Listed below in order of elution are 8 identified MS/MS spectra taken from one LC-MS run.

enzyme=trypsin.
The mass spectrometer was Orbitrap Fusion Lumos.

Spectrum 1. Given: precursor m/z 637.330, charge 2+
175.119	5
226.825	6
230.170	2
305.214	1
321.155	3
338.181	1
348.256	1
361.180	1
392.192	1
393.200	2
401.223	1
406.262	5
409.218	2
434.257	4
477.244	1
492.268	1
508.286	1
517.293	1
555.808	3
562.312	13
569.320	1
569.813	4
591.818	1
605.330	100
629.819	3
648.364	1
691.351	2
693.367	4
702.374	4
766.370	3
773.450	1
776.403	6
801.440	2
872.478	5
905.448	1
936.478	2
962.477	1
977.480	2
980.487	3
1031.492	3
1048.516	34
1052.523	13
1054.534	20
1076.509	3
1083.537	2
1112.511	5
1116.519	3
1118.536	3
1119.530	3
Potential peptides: {"[TMTpro]-EM[Oxidation]ANVAYR": "fairly confident, 90%"}
Theoretical neutral mass: 1272.6457 Da
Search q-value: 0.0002
Measured neutral mass: 1272.645 Da
Annotated peaks: 175.119 [y1 +R] | 338.181 [y2 +Y] | 409.218 [y3 +A] | 508.286 [y4 +V] | 693.367 [y6 +AN] | 434.257 [b1 +[TMTpro]-E] | 766.370 [b4 +M[Oxidation]AN] | 936.478 [b6 +VA] | 321.155 [y2-NH3] | 392.192 [y3-NH3] | 776.403 [y7-CH4SO] | 517.293 [b2-CH4SO] | 702.374 [b4-CH4SO] | 801.440 [b5-CH4SO] | 872.478 [b6-CH4SO] | 406.262 [a1] | 605.330 [parent-CH4SO 2+] | 305.214 [cleaved tag]

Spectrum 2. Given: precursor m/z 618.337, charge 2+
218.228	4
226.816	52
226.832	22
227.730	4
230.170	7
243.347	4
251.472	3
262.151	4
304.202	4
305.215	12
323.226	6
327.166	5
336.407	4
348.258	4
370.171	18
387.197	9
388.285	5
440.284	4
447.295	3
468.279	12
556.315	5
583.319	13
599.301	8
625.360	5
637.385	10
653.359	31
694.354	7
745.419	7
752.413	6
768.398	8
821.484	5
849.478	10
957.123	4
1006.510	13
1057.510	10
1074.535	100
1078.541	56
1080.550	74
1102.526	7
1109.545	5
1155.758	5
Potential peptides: {"[TMTpro]-YGQPVPDR": "fairly confident, 85%", "another sequence or form": "doubtful, 15%"}
Theoretical neutral mass: 1234.6631 Da
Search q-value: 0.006
Measured neutral mass: 1234.659 Da
Annotated peaks: 387.197 [y3 +PDR] | 583.319 [y5 +PV] | 768.398 [y7 +GQ] | 468.279 [b1 +[TMTpro]-Y] | 653.359 [b3 +GQ] | 849.478 [b5 +PV] | 370.171 [y3-NH3] | 694.354 [y6-NH3] | 440.284 [a1] | 625.360 [a3] | 821.484 [a5] | 305.215 [cleaved tag]

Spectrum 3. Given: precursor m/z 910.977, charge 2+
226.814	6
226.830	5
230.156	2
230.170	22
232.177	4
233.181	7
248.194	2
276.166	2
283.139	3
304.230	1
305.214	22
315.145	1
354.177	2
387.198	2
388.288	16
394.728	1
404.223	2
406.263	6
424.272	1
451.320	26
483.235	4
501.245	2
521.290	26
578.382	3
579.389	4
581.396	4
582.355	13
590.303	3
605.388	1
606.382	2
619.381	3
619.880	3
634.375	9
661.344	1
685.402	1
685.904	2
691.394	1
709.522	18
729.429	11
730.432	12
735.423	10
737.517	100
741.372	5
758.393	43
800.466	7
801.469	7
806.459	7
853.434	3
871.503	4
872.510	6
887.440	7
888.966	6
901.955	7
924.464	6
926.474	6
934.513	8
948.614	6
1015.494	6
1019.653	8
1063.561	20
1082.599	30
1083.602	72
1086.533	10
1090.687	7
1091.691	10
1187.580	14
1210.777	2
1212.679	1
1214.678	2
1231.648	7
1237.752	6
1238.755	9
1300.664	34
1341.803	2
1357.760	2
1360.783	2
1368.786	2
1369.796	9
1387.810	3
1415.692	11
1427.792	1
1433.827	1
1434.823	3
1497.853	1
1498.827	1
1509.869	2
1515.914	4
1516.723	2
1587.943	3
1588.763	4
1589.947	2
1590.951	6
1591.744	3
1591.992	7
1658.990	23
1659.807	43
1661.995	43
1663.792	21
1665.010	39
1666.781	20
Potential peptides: {"[TMTpro]-TDLTAQEPAWQTR": "confident, 99%"}
Theoretical neutral mass: 1819.9389 Da
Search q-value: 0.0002
Measured neutral mass: 1819.939 Da
Annotated peaks: 276.166 [y2 +TR] | 404.223 [y3 +Q] | 590.303 [y4 +W] | 661.344 [y5 +A] | 758.393 [y6 +P] | 887.440 [y7 +E] | 1015.494 [y8 +Q] | 1086.533 [y9 +A] | 1187.580 [y10 +T] | 1300.664 [y11 +L] | 1415.692 [y12 +D] | 406.263 [b1 +[TMTpro]-T] | 521.290 [b2 +D] | 634.375 [b3 +L] | 735.423 [b4 +T] | 806.459 [b5 +A] | 934.513 [b6 +Q] | 1063.561 [b7 +E] | 1231.648 [b9 +PA] | 387.198 [y3-NH3] | 741.372 [y6-NH3] | 606.382 [a3] | 483.235 [internal PAWQ] | 305.214 [cleaved tag]
Likely co-fragmented peptide: [TMTpro]-K[TMTpro]PNAAFMK[TMTpro], charge 2, m/z 910.06; its peaks: 451.320 [y1] | 729.429 [y3] | 800.466 [y4] | 871.503 [y5] | 948.614 [b3] | 1019.653 [b4] | 1082.599 [y7] | 1090.687 [b5] | 1237.752 [b6]

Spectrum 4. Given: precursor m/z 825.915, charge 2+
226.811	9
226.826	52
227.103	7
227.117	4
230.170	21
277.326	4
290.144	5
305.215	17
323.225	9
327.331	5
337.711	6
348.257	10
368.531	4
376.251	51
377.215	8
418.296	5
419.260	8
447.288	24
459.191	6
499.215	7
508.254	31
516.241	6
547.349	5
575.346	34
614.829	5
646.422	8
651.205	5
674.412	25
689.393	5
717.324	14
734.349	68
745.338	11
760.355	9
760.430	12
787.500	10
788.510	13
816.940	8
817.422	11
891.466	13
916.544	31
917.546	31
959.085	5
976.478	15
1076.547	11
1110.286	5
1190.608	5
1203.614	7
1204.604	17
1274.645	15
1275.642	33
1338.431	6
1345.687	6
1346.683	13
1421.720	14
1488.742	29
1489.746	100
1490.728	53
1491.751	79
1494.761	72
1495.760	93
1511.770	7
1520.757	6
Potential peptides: {"[TMTpro]-NVNGAMPFPEDR": "fairly confident, 90%"}
Theoretical neutral mass: 1649.8156 Da
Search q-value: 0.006
Measured neutral mass: 1649.815 Da
Annotated peaks: 290.144 [y2 +DR] | 516.241 [y4 +PE] | 760.355 [y6 +PF] | 419.260 [b1 +[TMTpro]-N] | 689.393 [b4 +VNG] | 760.430 [b5 +A] | 891.466 [b6 +M] | 499.215 [y4-NH3] | 305.215 [cleaved tag]
Likely co-fragmented peptide: [TMTpro]-AAQVLEPEMTTR, charge 2, m/z 825.44; its peaks: 377.215 [y3] | 447.288 [b2] | 508.254 [y4] | 575.346 [b3] | 674.412 [b4] | 734.349 [y6] | 787.500 [b5] | 916.544 [b6] | 976.478 [y8] | 1274.645 [y11]

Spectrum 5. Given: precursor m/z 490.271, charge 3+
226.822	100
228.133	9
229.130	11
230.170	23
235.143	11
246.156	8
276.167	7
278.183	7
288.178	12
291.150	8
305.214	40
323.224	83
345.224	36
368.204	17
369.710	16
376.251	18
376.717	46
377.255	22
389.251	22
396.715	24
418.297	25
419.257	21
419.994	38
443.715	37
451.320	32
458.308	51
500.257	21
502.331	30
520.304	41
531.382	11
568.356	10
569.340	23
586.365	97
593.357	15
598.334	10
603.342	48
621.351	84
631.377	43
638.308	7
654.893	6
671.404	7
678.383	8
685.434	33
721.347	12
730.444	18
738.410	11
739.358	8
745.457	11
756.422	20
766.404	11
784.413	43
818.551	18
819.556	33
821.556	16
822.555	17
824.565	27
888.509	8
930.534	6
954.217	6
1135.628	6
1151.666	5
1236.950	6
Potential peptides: {"[TMTpro]-EM[Oxidation]GTVELLTR": "fairly confident, 90%"}
Theoretical neutral mass: 1467.7928 Da
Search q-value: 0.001
Measured neutral mass: 1467.791 Da
Annotated peaks: 276.167 [y2 +TR] | 389.251 [y3 +L] | 502.331 [y4 +L] | 631.377 [y5 +E] | 730.444 [y6 +V] | 888.509 [y8 +GT] | 638.308 [b3 +[TMTpro]-EM[Oxidation]G] | 739.358 [b4 +T] | 721.347 [b4-H2O] | 305.214 [cleaved tag]

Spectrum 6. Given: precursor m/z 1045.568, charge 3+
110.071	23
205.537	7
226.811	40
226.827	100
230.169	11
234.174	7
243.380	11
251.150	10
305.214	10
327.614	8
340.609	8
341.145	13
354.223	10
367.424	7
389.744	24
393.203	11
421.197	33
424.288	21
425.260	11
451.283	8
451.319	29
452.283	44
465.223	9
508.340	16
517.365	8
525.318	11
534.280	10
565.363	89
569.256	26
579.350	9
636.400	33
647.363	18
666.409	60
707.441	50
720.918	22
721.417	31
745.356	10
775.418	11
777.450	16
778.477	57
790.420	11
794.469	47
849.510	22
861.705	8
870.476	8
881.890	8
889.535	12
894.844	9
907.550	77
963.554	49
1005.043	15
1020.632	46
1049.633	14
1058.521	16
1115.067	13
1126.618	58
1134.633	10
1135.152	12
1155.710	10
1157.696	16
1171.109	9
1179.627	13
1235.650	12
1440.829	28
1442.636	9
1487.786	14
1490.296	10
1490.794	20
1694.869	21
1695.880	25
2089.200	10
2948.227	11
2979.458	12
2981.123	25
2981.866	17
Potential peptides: {"[TMTpro]-FIAAAANYPENIDPWHILQTGGK[TMTpro]": "confident, 99%"}
Theoretical neutral mass: 3133.6846 Da
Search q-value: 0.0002
Measured neutral mass: 3133.682 Da
Annotated peaks: 451.319 [y1 +K[TMTpro]] | 508.340 [y2 +G] | 666.409 [y4 +TG] | 794.469 [y5 +Q] | 907.550 [y6 +L] | 1020.632 [y7 +I] | 1157.696 [y8 +H] | 579.350 [y8 2+] | 1440.829 [y10 +PW] | 720.918 [y10 2+] | 1005.043 [y15 2+] | 452.283 [b1 +[TMTpro]-F] | 565.363 [b2 +I] | 636.400 [b3 +A] | 707.441 [b4 +A] | 778.477 [b5 +A] | 849.510 [b6 +A] | 963.554 [b7 +N] | 1126.618 [b8 +Y] | 1694.869 [b13] | 1171.109 [b18 2+] | 777.450 [y5-NH3] | 889.535 [y6-H2O] | 424.288 [a1] | 251.150 [internal HI] | 341.145 [internal PEN] | 421.197 [internal PWH] | 534.280 [internal PWHI] | 569.256 [internal PENID] | 647.363 [internal PWHIL] | 775.418 [internal PWHILQ] | 110.071 [Imm-H] | 305.214 [cleaved tag] | 721.417 [y10 2+ 13C] | 1695.880 [b13 13C]

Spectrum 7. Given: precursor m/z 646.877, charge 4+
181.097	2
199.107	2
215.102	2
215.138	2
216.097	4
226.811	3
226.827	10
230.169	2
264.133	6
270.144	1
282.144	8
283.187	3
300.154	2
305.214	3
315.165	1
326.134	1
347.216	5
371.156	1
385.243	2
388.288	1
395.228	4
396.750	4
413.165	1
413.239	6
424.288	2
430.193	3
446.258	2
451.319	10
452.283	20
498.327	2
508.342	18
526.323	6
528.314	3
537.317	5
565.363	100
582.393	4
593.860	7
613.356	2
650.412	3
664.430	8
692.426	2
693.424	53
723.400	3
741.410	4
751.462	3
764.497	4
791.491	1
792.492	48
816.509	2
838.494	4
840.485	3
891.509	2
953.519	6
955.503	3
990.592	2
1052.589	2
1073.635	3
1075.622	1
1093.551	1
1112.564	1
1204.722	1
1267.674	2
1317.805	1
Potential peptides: {"[TMTpro]-FIQVPTTLLSQVDSSVGGK[TMTpro]": "confident, 99%"}
Theoretical neutral mass: 2583.4769 Da
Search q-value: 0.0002
Measured neutral mass: 2583.479 Da
Annotated peaks: 451.319 [y1 +K[TMTpro]] | 508.342 [y2 +G] | 283.187 [y3 2+ +G] | 664.430 [y4 +V] | 751.462 [y5 +S] | 838.494 [y6 +S] | 953.519 [y7 +D] | 1052.589 [y8 +V] | 1267.674 [y10 +SQ] | 452.283 [b1 +[TMTpro]-F] | 565.363 [b2 +I] | 693.424 [b3 +Q] | 792.492 [b4 +V] | 990.592 [b6 +PT] | 1204.722 [b8 +TL] | 1317.805 [b9 +L] | 1073.635 [b7-H2O] | 424.288 [a1] | 764.497 [a4] | 181.097 [internal PT-H2O] | 199.107 [internal PT] | 215.102 [internal VD] | 215.138 [internal TL] | 216.097 [internal SQ] | 282.144 [internal PTT-H2O] | 300.154 [internal PTT] | 315.165 [internal SQV] | 413.239 [internal PTTL] | 430.193 [internal SQVD] | 526.323 [internal PTTLL] | 613.356 [internal PTTLLS] | 305.214 [cleaved tag]

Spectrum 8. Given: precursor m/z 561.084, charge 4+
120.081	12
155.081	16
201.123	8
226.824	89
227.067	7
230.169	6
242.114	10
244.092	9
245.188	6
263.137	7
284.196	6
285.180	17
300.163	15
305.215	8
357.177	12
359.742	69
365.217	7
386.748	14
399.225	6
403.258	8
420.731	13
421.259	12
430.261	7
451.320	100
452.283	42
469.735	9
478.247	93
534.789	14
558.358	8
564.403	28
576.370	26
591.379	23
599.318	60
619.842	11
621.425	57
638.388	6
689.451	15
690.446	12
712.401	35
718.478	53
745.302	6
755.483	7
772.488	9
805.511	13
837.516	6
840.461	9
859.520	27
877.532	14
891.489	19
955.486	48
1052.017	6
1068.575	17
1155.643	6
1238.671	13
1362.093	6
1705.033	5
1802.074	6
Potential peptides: {"[TMTpro]-FM[Oxidation]LQDLLGVVSPGLK[TMTpro]": "confident, 99%"}
Theoretical neutral mass: 2240.3100 Da
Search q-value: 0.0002
Measured neutral mass: 2240.307 Da
Annotated peaks: 451.320 [y1 +K[TMTpro]] | 564.403 [y2 +L] | 621.425 [y3 +G] | 718.478 [y4 +P] | 359.742 [y4 2+] | 805.511 [y5 +S] | 403.258 [y5 2+] | 452.283 [b1 +[TMTpro]-F] | 599.318 [b2 +M[Oxidation]] | 712.401 [b3 +L] | 840.461 [b4 +Q] | 955.486 [b5 +D] | 1068.575 [b6 +L] | 1238.671 [b8 +LG] | 891.489 [b5-CH4SO] | 155.081 [internal PG] | 242.114 [internal SPG] | 244.092 [internal QD] | 284.196 [internal LLG] | 357.177 [internal LQD] | 399.225 [internal DLLG] | 120.081 [Imm-F] | 305.215 [cleaved tag]